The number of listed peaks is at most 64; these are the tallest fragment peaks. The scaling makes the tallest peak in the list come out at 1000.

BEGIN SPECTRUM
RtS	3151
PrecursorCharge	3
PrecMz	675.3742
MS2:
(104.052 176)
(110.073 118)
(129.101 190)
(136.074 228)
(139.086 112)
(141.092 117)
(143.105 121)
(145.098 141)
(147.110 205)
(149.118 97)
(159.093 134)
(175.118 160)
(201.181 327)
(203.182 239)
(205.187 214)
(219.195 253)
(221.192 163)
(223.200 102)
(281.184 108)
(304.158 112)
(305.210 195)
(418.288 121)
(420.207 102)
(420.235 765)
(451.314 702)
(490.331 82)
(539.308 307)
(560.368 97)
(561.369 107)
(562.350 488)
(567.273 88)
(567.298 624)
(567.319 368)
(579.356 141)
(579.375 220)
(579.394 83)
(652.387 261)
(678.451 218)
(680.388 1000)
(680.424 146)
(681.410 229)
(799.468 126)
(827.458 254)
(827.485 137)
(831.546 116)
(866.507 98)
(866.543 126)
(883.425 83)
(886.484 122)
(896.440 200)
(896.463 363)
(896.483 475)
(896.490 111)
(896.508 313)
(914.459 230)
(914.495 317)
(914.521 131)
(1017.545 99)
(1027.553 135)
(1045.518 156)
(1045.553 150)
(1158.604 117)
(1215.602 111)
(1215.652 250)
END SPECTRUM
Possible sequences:
#1 [+304.2054]-DFIFSMLGMVQK[+304.2054] | 99%
Modified residues: an iTRAQ 8-plex tag on the N-terminus and an iTRAQ 8-plex tag on K12
Elemental formula: C79[13C]14H150N20[15N]2O23S2
Measured neutral mass: 2023.101 Da
Labelled peaks: 104.05: imm M | 305.21: cleaved tag | 420.24: b1 | 451.31: y1 | 539.31: a2 | 562.35: y2-NH3 | 567.30: b2 | 579.38: y2 | 652.39: a3 | 678.45: y3 | 680.39: b3 | 827.46: b4 | 866.51: y5 | 896.48: b5-H2O | 914.50: b5 | 1045.52: b6 | 1158.60: b7 | 1215.65: b8

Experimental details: Organism of origin: Felis catus. Experimental condition: time: 7 days post-infection. Protein digestion was performed with trypsin. The instrument used was TripleTOF 5600.